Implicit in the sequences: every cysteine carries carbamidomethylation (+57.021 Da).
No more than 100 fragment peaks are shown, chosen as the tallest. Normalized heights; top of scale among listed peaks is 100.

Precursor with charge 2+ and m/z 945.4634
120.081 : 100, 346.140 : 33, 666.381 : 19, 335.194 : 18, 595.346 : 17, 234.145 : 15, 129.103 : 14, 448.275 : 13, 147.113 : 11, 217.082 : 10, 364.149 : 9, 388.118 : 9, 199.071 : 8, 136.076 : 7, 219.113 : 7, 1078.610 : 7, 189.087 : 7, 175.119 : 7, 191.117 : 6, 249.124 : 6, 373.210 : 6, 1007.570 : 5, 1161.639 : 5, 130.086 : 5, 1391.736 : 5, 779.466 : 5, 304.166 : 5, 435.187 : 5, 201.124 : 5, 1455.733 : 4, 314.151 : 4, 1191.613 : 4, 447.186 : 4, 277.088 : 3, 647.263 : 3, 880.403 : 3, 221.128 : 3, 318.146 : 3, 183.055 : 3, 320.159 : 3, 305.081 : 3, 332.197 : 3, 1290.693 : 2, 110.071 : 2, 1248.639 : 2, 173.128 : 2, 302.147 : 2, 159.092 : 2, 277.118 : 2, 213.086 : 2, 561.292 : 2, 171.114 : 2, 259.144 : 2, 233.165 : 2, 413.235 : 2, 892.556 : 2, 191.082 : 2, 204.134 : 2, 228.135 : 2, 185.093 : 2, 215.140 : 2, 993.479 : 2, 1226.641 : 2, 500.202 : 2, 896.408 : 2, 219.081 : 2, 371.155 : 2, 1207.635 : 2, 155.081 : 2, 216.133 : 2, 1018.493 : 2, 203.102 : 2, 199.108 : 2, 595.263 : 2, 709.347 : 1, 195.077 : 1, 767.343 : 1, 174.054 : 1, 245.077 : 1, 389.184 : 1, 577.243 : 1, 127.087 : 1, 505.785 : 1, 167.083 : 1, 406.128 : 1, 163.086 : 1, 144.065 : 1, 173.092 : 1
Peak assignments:
120.081,imm. F
129.103,y1-H2O
130.086,y1-NH3
147.113,y1
155.081,int. AT-H2O
173.092,int. AT
189.087,a2
191.117,int. FA-CO
199.071,b2-H2O
215.140,int. LT
216.133,y2-H2O
217.082,b2
219.081,int. M(ox)A
219.113,int. FA
221.128,int. TF-CO
234.145,y2
249.124,int. TF
302.147,int. TFA-H2O
320.159,int. TFA
332.197,int. LAF
335.194,y3
346.140,b3-H2O
364.149,b3
435.187,b4
448.275,y4
595.346,y5
647.263,b6-H2O
666.381,y6
779.466,y7
892.556,y8
1007.570,y9
1078.610,y10
1207.635,y11-H2O
1290.693,y12-CH4SO
1391.736,y13-CH4SO
1455.733,y13
Hits:
1. DTFATEM(ox)ADLLAFLTSK - 0.99
Molecular formula: C84H132N18O29S; Calculated mass: 1888.9128 Da; Mass error: -0.3 ppm; Backbone bonds with an ion: 13 of 16; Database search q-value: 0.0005; Observed mass: 1888.912 Da

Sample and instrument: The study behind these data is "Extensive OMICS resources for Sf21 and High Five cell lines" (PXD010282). The study covers Spodoptera frugiperda and Trichoplusia ni. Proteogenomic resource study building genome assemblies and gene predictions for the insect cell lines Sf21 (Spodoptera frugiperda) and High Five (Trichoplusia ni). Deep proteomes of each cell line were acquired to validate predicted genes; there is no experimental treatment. Sample conditions: strain: Sf21; material: cells; extract: tryptic peptides, high pH reversed-phase prefractionated; method: MaxQuant Andromeda peak list, HCD FTMS. enzyme=trypsin. The peak lists were processed by MaxQuant, which moves fragments of known charge to their 1+ m/z.